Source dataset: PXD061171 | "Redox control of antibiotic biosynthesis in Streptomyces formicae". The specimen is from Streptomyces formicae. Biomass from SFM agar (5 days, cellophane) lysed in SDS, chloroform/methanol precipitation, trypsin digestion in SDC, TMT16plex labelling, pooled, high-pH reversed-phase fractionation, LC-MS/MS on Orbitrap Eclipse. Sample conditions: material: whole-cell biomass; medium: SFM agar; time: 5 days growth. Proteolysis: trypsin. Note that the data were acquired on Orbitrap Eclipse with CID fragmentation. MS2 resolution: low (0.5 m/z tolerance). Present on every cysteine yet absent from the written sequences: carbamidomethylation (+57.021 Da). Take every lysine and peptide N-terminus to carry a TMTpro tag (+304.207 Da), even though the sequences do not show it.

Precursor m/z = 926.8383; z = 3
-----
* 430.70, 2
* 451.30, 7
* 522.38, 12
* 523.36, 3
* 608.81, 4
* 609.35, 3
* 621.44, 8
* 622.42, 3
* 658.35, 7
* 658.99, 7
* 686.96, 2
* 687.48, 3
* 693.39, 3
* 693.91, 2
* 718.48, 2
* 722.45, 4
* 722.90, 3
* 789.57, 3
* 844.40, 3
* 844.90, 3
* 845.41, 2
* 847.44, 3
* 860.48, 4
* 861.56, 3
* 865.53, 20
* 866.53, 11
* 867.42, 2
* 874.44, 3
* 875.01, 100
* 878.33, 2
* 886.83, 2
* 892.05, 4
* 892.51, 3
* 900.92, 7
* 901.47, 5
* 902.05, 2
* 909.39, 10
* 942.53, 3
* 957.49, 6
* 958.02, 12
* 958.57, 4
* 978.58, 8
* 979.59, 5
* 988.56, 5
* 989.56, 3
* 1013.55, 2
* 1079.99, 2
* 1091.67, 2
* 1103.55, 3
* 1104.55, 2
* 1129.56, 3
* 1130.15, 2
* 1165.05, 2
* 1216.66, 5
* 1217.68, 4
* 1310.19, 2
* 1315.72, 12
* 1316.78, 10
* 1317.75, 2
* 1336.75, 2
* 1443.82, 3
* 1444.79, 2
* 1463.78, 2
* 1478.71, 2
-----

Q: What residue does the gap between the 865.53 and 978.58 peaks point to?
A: Observed 113.05, residue mass 113.08, matched to leucine or isoleucine (L/I).

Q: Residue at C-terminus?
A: Lysine [K].

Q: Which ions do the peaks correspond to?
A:
- 451.30: y1
- 522.38: y2
- 621.44: y3
- 865.53: y5
- 978.58: y6
- 1091.67: y7
- 1463.78: y11
- 718.48: b5
- 789.57: b6
- 860.48: b7
- 988.56: b9
- 1103.55: b10
- 1216.66: b11
- 608.81: b11^2+
- 1315.72: b12
- 658.35: b12^2+
- 686.96: b13^2+
- 1443.82: b14
- 722.45: b14^2+
- 844.40: b16^2+
- 957.49: b18^2+
- 847.44: y5-18
- 892.05: b17-18^2+
- 523.36: y2 M+1
- 622.42: y3 M+1
- 866.53: y5 M+1
- 979.59: y6 M+1
- 989.56: b9 M+1
- 1104.55: b10 M+1
- 1217.68: b11 M+1
- 1316.78: b12 M+1
- 1444.79: b14 M+1

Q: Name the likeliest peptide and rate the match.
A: AAAAEAAGADIVGADELIDEVAK
Assignment confidence: very strong

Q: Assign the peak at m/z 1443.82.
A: The signal at m/z 1443.82 is annotated b14: the first 14 residues (AAAAEAAGADIVGA), charge 1+.

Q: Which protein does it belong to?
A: Large ribosomal subunit protein uL1 (rplA, A0A291QDL4), residues 83 to 105.